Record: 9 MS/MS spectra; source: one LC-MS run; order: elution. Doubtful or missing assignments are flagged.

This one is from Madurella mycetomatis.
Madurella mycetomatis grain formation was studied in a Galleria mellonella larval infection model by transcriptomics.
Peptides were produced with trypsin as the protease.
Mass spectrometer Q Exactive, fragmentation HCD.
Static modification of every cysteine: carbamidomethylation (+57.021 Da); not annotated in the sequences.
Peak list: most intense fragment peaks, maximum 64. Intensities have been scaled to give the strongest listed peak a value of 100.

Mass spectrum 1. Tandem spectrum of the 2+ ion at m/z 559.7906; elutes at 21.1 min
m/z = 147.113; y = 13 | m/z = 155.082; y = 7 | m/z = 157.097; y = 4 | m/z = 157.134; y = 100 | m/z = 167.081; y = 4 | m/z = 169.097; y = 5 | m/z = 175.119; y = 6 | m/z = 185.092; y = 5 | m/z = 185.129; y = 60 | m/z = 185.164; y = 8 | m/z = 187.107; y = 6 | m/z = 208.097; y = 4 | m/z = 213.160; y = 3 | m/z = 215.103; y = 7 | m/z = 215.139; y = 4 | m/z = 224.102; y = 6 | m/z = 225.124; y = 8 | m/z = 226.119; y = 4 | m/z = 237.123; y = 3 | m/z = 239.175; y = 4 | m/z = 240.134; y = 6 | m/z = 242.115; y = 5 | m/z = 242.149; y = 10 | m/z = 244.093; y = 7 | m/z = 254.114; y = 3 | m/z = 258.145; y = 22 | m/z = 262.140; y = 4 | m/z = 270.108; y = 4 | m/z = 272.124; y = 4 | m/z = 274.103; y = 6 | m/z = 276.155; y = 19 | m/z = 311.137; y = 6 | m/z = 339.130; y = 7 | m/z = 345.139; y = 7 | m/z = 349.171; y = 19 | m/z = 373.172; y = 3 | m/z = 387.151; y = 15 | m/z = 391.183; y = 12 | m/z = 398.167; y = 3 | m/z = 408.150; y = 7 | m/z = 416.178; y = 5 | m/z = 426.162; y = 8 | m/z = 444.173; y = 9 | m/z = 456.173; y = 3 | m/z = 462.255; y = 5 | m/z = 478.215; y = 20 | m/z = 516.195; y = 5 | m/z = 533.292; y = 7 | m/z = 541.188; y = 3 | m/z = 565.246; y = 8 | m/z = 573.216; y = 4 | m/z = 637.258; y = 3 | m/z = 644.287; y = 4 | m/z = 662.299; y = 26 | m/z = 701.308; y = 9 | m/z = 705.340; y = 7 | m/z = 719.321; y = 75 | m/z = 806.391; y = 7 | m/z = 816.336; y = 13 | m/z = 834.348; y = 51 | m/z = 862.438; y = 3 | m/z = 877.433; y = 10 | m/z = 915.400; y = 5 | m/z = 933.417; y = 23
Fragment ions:
m/z 147.113: y1 +K
m/z 262.140: y2 +D
m/z 349.171: y3 +S
m/z 462.255: y4 +I
m/z 533.292: y5 +A
m/z 705.340: y7 +GD
m/z 806.391: y8 +T
m/z 877.433: y9 +A
m/z 242.149: b2 +LQ
m/z 258.145: y5-H2O++
m/z 225.124: b2-NH3
Peptide call: LQATGDAISDK
Match confidence: 0.99
Bonds covered: 8 of 10
Stretches of unproven order: L1-Q2, G5-D6

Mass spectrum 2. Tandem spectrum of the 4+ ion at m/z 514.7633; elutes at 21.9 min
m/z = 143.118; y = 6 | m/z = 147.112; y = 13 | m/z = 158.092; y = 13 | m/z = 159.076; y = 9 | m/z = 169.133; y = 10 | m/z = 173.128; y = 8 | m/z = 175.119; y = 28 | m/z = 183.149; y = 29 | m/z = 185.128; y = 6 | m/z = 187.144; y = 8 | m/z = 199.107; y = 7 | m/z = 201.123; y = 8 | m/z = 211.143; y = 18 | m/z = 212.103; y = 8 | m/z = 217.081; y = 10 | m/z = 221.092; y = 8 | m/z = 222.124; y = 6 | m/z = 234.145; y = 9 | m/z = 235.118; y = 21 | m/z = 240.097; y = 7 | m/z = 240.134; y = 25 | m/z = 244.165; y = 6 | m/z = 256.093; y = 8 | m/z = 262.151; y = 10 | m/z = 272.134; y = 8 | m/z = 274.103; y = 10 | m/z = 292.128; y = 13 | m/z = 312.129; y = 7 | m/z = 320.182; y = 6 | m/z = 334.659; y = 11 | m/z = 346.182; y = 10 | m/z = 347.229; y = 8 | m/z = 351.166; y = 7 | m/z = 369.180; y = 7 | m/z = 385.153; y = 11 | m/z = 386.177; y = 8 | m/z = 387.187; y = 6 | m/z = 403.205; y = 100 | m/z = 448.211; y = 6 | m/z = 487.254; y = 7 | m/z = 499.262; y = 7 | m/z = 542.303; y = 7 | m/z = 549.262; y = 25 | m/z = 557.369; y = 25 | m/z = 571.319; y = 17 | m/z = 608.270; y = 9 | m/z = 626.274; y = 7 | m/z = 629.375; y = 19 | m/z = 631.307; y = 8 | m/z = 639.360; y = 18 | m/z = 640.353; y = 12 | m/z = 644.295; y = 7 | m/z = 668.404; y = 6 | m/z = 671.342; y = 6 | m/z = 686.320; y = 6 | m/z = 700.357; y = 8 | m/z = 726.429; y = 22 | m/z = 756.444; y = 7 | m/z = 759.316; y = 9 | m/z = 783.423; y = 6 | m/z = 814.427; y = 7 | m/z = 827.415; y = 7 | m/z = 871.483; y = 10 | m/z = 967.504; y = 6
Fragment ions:
m/z 175.119: y1 +R
m/z 346.182: y3 +GN
m/z 403.205: y4 +G
m/z 629.375: y6 +IL
m/z 726.429: y7 +P
m/z 387.187: b3 +EKE
m/z 644.295: b5 +QE
m/z 827.415: b14++
m/z 158.092: y1-NH3
m/z 272.134: y2-NH3
m/z 386.177: y4-NH3
m/z 499.262: y5-NH3
m/z 240.134: b2-H2O
m/z 369.180: b3-H2O
m/z 626.274: b5-H2O
m/z 549.262: b9-H2O++
Peptide call: EKEQEKVEDNTPILGGNR
Match confidence: 0.90
Bonds covered: 7 of 17
Stretches of unproven order: E1-E3, Q4-E5, K6-T11, G16-N17

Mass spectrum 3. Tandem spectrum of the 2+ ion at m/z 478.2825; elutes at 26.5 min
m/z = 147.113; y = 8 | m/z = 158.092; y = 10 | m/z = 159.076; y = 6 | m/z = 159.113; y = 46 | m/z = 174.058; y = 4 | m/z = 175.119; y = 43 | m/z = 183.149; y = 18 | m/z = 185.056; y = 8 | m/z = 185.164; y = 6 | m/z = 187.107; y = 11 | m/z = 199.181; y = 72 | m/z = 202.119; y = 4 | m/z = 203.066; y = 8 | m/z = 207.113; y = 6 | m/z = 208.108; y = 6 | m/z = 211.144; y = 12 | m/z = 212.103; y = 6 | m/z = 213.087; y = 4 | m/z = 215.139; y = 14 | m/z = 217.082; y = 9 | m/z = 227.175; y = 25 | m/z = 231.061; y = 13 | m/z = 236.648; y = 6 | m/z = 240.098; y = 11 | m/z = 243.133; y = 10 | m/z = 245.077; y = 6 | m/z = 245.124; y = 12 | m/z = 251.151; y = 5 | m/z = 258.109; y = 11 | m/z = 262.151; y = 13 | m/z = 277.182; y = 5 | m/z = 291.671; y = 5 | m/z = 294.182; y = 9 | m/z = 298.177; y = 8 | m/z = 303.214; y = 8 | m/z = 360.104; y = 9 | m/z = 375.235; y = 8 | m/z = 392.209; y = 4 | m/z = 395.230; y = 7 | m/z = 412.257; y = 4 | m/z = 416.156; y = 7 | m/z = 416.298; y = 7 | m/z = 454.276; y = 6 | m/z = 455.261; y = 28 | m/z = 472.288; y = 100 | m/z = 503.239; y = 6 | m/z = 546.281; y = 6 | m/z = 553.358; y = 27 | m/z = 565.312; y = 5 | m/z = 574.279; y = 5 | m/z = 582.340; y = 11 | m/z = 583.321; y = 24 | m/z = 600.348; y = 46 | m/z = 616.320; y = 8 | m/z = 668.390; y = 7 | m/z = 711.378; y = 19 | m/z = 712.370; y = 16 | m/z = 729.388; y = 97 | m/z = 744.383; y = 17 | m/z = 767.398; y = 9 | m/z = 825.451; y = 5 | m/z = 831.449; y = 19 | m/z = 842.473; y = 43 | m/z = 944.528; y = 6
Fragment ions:
m/z 175.119: y1 +R
m/z 262.151: y2 +S
m/z 375.235: y3 +L
m/z 472.288: y4 +P
m/z 236.648: y4++
m/z 600.348: y5 +Q
m/z 729.388: y6 +E
m/z 842.473: y7 +L
m/z 227.175: b2 +IL
m/z 158.092: y1-NH3
m/z 245.124: y2-NH3
m/z 454.276: y4-H2O
m/z 455.261: y4-NH3
m/z 582.340: y5-H2O
m/z 583.321: y5-NH3
m/z 291.671: y5-H2O++
m/z 711.378: y6-H2O
m/z 825.451: y7-NH3
m/z 199.181: a2
m/z 183.149: internal PL-CO
m/z 211.144: internal PL
m/z 215.139: internal LE-CO
m/z 240.098: internal EQ-H2O
m/z 243.133: internal LE
m/z 258.109: internal EQ
m/z 298.177: internal PLS
Peptide call: ILEQPLSR
Match confidence: 0.99
Bonds covered: 7 of 7
Stretches of unproven order: none

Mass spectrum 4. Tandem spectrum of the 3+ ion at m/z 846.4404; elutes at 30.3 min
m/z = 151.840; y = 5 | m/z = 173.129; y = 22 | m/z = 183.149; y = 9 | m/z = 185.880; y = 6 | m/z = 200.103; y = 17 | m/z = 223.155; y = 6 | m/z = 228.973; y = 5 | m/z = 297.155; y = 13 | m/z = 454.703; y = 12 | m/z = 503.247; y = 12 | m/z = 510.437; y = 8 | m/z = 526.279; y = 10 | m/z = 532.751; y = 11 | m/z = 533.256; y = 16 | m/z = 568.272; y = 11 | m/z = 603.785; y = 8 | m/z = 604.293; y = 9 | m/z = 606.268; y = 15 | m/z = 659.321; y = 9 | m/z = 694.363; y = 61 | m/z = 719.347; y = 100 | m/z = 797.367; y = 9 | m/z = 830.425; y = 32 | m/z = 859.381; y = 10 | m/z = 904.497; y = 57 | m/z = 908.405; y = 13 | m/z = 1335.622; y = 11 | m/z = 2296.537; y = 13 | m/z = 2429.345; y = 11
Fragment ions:
m/z 526.279: y5
m/z 694.363: y7 +PA
m/z 904.497: y9 +PI
m/z 604.293: b13++
m/z 1335.622: b15 +GA
m/z 659.321: b15-H2O++
m/z 173.129: a2
m/z 200.103: internal GAA
Peptide call: TVPGSVGHMGGQVGAAQVPIPANHGAK
Match confidence: 0.60

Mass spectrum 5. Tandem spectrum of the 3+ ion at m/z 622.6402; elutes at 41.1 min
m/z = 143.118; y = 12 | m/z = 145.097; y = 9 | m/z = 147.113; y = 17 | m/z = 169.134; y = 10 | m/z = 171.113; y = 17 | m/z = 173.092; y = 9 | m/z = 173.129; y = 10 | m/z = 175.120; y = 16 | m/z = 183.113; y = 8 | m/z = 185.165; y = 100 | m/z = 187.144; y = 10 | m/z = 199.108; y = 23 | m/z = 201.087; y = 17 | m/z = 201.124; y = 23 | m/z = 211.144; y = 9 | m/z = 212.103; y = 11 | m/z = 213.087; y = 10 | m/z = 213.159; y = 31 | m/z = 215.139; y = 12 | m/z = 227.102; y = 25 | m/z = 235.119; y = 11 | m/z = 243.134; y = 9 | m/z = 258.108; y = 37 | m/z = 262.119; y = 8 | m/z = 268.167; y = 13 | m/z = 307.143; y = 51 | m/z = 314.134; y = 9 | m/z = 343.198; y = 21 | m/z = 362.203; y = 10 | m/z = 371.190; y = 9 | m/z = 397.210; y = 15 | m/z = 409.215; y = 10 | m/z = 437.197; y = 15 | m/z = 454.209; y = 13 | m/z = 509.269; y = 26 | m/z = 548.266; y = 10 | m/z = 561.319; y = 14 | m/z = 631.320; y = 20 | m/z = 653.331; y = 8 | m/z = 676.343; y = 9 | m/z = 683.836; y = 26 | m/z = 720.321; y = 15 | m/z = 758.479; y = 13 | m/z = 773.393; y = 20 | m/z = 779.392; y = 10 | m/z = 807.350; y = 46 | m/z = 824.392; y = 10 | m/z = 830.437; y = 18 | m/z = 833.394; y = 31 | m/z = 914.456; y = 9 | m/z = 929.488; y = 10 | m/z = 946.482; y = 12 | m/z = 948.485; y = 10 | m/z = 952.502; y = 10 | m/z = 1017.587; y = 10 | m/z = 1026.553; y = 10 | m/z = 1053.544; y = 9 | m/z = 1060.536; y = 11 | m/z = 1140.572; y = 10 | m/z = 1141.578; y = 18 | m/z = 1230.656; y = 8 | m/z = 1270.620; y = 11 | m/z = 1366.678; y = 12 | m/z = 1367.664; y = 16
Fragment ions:
m/z 147.113: y1 +K
m/z 362.203: y4 +SGA
m/z 548.266: y6 +GE
m/z 720.321: y8 +GD
m/z 807.350: y9 +S
m/z 437.197: b4
m/z 833.394: b8
m/z 946.482: b9 +I
m/z 201.124: y2-NH3
m/z 173.092: y4-NH3++
Peptide call: MAPHPIADIISGDGESGAK
Match confidence: 0.90
Bonds covered: 8 of 18
Stretches of unproven order: M1-H4, P5-D8, G12-D13, G14-E15, S16-A18

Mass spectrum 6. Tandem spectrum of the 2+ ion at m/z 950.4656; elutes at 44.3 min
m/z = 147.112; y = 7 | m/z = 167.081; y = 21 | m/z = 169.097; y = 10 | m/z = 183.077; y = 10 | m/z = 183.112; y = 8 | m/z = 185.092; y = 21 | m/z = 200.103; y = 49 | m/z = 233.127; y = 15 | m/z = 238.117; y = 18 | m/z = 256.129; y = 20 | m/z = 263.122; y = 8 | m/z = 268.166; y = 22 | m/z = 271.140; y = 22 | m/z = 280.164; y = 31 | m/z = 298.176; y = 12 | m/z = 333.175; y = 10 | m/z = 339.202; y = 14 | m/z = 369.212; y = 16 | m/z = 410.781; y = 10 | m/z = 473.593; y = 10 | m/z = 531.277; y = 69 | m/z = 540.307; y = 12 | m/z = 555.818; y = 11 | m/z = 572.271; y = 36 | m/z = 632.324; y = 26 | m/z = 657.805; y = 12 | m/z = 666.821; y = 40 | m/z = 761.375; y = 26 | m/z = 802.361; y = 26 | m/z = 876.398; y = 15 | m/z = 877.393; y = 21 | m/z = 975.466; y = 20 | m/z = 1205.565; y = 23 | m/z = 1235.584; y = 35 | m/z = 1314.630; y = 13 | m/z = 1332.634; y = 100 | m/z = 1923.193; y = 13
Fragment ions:
m/z 147.112: y1 +K
m/z 333.175: y3 +GE
m/z 531.277: y5 +PT
m/z 632.324: y6 +T
m/z 761.375: y7 +E
m/z 876.398: y8 +D
m/z 975.466: y9 +V
m/z 1235.584: y11 +PY
m/z 1332.634: y12 +P
m/z 666.821: y12++
m/z 200.103: b2 +AQ
m/z 271.140: b3 +A
m/z 1314.630: y12-H2O
m/z 657.805: y12-H2O++
m/z 183.077: b2-NH3
m/z 167.081: internal PS-H2O
m/z 169.097: internal AP
m/z 185.092: internal PS
m/z 238.117: internal APS-H2O
m/z 256.129: internal APS
m/z 280.164: internal PSL-H2O
m/z 298.176: internal PSL
m/z 369.212: internal APSL
m/z 572.271: internal PPYVD
Peptide call: AQAPSLPPYVDETPTGEK
Match confidence: 0.99
Bonds covered: 11 of 17
Stretches of unproven order: A1-Q2, P4-L6, P8-Y9, P14-T15, G16-E17

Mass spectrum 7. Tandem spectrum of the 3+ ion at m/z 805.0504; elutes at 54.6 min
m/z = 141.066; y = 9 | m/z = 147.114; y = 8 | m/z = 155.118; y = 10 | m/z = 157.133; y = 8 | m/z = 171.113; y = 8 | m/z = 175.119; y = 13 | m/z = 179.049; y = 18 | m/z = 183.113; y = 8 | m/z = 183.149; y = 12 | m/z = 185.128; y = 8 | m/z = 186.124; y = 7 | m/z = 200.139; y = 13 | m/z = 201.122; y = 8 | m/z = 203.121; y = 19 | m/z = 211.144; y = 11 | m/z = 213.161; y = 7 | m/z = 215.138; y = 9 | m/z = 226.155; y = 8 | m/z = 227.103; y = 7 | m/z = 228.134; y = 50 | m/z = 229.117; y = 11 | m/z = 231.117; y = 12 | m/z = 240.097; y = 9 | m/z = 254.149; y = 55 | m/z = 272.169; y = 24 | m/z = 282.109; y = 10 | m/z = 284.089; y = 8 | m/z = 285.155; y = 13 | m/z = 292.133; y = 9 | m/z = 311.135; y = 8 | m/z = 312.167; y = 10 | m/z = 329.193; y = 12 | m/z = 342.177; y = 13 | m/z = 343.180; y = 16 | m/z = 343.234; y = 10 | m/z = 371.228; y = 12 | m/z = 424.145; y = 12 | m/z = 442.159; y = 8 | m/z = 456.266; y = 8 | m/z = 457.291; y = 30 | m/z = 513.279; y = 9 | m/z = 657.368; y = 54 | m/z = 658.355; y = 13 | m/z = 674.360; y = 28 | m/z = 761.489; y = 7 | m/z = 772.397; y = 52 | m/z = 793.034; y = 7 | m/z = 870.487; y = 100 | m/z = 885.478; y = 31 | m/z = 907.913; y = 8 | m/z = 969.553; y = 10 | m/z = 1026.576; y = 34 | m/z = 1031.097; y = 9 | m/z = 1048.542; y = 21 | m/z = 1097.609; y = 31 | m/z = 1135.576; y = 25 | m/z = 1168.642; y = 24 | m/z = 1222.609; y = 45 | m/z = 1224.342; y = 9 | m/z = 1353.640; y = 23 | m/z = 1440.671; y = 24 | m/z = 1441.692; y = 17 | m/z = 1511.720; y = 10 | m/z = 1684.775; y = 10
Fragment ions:
m/z 175.119: y1 +R
m/z 272.169: y2 +P
m/z 457.291: y4 +GK
m/z 657.368: y6 +AE
m/z 329.193: y6++
m/z 772.397: y7 +D
m/z 885.478: y8 +I
m/z 1048.542: y9 +Y
m/z 1135.576: y10 +S
m/z 1222.609: y11 +S
m/z 1353.640: y12 +M
m/z 1440.671: y13 +S
m/z 1511.720: y14 +A
m/z 371.228: b4
m/z 285.155: y5-NH3++
m/z 141.066: b2-H2O
m/z 254.149: b3-H2O
m/z 343.234: a4
m/z 186.124: internal GK
m/z 201.122: internal VE-CO
m/z 203.121: internal VM-CO
m/z 213.161: internal LV
m/z 215.138: internal TL
m/z 226.155: internal KP
m/z 229.117: internal VE
m/z 231.117: internal VM
Peptide call: GTLVMVEGDASMSSYIDAEGKPR
Match confidence: 0.98
Bonds covered: 13 of 22
Stretches of unproven order: G1-V4, M5-D9, A18-E19, G20-K21

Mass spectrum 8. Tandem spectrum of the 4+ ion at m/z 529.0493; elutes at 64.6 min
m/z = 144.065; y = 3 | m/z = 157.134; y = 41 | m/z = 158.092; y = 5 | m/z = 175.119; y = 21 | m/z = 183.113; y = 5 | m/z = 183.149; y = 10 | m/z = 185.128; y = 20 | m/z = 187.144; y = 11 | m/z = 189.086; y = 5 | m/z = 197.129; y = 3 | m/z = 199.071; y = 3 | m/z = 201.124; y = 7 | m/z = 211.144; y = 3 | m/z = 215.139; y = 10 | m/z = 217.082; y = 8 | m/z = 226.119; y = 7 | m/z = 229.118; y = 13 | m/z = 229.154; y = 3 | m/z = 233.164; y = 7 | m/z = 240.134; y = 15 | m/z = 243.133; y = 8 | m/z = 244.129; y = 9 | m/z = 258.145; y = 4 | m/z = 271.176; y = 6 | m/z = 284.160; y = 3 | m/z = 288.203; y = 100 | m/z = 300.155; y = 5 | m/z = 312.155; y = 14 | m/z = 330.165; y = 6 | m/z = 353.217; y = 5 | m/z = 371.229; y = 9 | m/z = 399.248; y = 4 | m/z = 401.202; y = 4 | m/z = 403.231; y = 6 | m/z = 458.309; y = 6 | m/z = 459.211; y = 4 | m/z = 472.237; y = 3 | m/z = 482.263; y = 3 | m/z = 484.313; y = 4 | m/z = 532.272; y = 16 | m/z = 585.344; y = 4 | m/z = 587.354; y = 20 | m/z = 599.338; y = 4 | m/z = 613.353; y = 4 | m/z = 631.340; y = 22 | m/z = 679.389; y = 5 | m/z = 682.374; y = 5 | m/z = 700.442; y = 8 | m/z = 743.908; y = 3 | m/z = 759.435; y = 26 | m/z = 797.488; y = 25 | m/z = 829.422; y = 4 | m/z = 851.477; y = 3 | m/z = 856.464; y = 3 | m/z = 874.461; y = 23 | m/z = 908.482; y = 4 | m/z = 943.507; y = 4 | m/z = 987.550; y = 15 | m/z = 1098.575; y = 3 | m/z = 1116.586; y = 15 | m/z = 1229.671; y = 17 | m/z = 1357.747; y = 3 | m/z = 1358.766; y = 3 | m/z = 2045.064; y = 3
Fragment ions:
m/z 175.119: y1 +R
m/z 288.203: y2 +L
m/z 403.231: y3 +D
m/z 532.272: y4 +E
m/z 631.340: y5 +V
m/z 759.435: y6 +K
m/z 874.461: y7 +D
m/z 987.550: y8 +I
m/z 1116.586: y9 +E
m/z 1229.671: y10 +L
m/z 679.389: y11++ +K
m/z 743.908: y12++ +E
m/z 908.482: y15++ +DTL
m/z 185.128: b2 +IA
m/z 158.092: y1-NH3
m/z 271.176: y2-NH3
m/z 1098.575: y9-H2O
m/z 157.134: a2
m/z 187.144: internal TL-CO
m/z 189.086: internal DT-CO
m/z 197.129: internal TL-H2O
m/z 199.071: internal DT-H2O
m/z 201.124: internal LD-CO
m/z 215.139: internal TL
m/z 217.082: internal DT
m/z 229.118: internal LD
m/z 240.134: internal EK-H2O
m/z 243.133: internal LE
m/z 244.129: internal DK
m/z 258.145: internal EK
m/z 300.155: internal ALD
m/z 312.155: internal LDT-H2O
m/z 330.165: internal LDT
m/z 353.217: internal LEK-H2O
m/z 371.229: internal LEK
m/z 401.202: internal ALDT
m/z 459.211: internal DTLE
m/z 472.237: internal DKVE
m/z 484.313: internal LEKL
Peptide call: IALDTLEKLEIDKVEDLR
Match confidence: 0.99
Bonds covered: 14 of 17
Stretches of unproven order: I1-A2, D4-L6

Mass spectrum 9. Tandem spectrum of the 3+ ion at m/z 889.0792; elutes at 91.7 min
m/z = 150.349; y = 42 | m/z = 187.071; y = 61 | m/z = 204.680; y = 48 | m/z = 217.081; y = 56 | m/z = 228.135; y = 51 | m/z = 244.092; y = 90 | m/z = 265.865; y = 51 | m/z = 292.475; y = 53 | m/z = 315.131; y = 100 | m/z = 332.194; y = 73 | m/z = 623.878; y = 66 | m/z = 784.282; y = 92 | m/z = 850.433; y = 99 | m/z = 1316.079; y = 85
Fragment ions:
m/z 332.194: y3 +ANK
m/z 850.433: y9
m/z 187.071: b2 +DA
m/z 244.092: b3 +G
m/z 315.131: b4 +A
m/z 217.081: internal TD
m/z 228.135: internal LN
Peptide call: DAGAAGDAVTDDTDALNELFASAAAANK
Match confidence: 0.60